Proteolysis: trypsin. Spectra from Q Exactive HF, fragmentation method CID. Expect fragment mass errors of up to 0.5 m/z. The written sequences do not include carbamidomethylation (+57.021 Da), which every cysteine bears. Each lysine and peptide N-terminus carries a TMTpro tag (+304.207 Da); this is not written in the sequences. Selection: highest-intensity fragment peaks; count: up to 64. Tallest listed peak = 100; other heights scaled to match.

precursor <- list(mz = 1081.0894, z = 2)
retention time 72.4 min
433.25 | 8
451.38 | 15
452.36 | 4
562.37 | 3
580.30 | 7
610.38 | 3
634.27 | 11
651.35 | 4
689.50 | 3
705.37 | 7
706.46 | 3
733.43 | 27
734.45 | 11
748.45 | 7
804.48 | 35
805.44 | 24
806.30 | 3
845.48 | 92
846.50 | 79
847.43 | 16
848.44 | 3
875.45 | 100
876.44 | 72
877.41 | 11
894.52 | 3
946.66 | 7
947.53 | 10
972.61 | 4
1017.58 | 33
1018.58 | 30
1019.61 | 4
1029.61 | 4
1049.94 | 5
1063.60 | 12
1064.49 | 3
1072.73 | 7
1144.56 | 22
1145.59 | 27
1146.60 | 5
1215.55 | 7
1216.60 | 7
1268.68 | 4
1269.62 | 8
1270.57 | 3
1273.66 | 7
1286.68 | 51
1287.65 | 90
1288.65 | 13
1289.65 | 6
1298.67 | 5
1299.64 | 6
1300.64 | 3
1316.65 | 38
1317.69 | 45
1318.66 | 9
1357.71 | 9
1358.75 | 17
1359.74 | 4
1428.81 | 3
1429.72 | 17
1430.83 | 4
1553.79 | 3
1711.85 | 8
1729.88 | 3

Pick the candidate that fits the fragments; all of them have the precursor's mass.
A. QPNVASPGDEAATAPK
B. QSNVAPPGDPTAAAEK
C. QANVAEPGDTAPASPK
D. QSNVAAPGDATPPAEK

Answer: D
b and y ions that find a matching peak: 3 for A, 10 for B, 5 for C and 20 for D.

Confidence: very high, 99%
Fragment assignments:
- 451.38: y1
- 452.36: y1 M+1
- 562.37: y2-H2O
- 580.30: y2
- 634.27: b3
- 651.35: y3
- 705.37: a4
- 733.43: b4
- 734.45: b4 M+1
- 748.45: y4
- 804.48: b5
- 845.48: y5
- 875.45: b6
- 876.44: b6 M+1
- 946.66: y6
- 972.61: b7
- 1017.58: y7
- 1029.61: b8
- 1144.56: b9
- 1215.55: b10
- 1268.68: y10-H2O
- 1269.62: y10-NH3
- 1270.57: y10-NH3 M+1
- 1286.68: y10
- 1298.67: b11-H2O
- 1299.64: b11-NH3
- 1300.64: b11-NH3 M+1
- 1316.65: b11
- 1357.71: y11
- 1428.81: y12
- 1553.79: a14
- 1711.85: y15-NH3